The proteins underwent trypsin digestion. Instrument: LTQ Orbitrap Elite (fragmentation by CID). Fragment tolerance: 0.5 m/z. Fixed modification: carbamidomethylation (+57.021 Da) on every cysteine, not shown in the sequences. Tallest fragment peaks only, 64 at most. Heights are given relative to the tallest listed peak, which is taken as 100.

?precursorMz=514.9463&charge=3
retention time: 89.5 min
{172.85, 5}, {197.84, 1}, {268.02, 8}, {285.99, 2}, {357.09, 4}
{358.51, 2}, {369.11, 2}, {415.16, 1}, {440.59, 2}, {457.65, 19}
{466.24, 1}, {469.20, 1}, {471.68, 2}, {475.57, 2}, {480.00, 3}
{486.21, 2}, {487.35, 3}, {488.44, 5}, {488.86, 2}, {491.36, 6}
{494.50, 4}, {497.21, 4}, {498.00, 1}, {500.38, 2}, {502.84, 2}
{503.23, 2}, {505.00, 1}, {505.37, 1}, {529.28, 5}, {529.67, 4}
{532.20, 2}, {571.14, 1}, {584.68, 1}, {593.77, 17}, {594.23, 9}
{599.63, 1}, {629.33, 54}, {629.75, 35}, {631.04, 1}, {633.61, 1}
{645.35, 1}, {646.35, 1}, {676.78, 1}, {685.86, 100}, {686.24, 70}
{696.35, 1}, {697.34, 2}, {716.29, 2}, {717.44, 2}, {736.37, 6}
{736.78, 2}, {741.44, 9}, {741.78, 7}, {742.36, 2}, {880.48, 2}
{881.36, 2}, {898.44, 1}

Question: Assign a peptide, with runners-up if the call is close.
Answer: ATLAEDLLALYHGR
Probability correct: 0.99
Close rivals: nothing close

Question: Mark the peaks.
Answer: 172.85 = b2; 268.02 = b3-18; 285.99 = b3; 357.09 = b4; 369.11 = y3; 457.65 = y12(3+); 471.68 = y8(2+); 491.36 = y13(3+); 497.21 = b10-18(2+); 529.28 = y9(2+); 532.20 = y4; 593.77 = y10(2+); 629.33 = y11(2+); 685.86 = y12(2+); 716.29 = y6; 736.37 = y13(2+)

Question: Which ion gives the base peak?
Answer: What appears at m/z 685.86 is y12(2+), namely the last 12 residues (LAEDLLALYHGR), charge 2+.

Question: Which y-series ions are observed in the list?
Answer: y3, y4, y6, y8, y9, y10, y11, y12 and y13.